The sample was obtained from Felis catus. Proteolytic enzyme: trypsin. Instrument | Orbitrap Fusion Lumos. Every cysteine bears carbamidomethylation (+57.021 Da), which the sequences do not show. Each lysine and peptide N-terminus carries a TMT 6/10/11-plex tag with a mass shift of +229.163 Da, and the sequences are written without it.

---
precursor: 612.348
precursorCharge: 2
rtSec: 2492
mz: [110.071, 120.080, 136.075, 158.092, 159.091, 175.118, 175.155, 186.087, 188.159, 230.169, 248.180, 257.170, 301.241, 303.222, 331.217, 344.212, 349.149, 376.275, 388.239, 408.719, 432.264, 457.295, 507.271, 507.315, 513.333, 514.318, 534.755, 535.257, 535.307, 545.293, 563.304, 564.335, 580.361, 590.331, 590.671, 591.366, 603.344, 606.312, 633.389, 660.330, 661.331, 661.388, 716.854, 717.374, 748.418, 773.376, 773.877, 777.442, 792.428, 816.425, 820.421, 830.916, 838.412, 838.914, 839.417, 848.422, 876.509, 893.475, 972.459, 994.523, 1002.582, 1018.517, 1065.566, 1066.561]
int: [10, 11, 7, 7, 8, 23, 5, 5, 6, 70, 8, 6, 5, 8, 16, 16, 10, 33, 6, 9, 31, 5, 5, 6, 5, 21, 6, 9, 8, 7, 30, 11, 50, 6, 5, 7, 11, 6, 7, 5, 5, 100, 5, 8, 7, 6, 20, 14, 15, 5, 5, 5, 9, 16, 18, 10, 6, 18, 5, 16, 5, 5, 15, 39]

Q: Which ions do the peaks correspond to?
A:
tag ion 230.169
a1 303.222
b1 331.217
y1 376.275
b2 432.264
y2 507.315
a3 535.307
b3-H2O 545.293
b3 563.304
y3 564.335
precursor-H2O²⁺ 603.344
y4 661.388
b5 717.374
y5 792.428
a6 820.421
b6 848.422
y6 893.475

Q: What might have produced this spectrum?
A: TTMPGMK
Est. probability: 99%
Competing matches: none close
Likely interfering peptide: NLGFSPGDREENIR/3 at m/z 611.65, with y1 175.118, b2 457.295, b3 514.318, y5 660.330, b5 748.418, y6 816.425